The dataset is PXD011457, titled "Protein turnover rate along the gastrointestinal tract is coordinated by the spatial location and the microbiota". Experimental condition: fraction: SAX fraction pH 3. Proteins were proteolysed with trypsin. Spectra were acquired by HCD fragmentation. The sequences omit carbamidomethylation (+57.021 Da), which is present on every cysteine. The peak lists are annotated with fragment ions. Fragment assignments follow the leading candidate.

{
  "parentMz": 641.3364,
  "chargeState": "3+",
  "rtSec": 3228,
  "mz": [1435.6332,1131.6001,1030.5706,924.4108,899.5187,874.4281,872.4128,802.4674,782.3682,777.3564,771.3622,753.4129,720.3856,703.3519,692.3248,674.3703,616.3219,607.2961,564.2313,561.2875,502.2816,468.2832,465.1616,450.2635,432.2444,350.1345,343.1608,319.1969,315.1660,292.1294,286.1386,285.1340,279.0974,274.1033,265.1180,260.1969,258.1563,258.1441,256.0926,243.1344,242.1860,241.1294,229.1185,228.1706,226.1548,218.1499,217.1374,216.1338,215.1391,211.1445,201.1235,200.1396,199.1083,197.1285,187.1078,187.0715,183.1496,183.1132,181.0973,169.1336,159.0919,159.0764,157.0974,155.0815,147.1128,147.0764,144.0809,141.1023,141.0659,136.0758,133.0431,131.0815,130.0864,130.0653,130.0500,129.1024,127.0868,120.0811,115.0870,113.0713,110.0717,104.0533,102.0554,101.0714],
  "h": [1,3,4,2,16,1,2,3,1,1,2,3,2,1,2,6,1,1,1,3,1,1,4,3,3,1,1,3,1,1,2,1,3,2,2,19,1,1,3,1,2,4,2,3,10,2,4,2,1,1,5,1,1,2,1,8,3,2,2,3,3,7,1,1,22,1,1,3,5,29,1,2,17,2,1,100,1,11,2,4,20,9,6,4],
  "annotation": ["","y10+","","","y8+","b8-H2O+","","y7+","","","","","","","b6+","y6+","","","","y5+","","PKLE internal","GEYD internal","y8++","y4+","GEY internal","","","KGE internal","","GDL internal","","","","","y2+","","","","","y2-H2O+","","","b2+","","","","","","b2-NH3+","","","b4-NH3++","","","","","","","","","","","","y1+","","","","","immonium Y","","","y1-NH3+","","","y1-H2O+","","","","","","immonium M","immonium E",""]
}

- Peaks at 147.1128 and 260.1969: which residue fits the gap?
  Observed 113.0841, residue mass 113.0841, matched to leucine or isoleucine (L/I).

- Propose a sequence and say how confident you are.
  - VKGEYDVTMPKLEGDLK - very strong

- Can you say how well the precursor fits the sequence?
  The computed m/z is 641.3362; the error is therefore +0.4 ppm.

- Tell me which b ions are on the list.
  b2 and b6.

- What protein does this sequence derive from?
  AHNAK nucleoprotein (Ahnak, E9Q616), residues 959 to 975.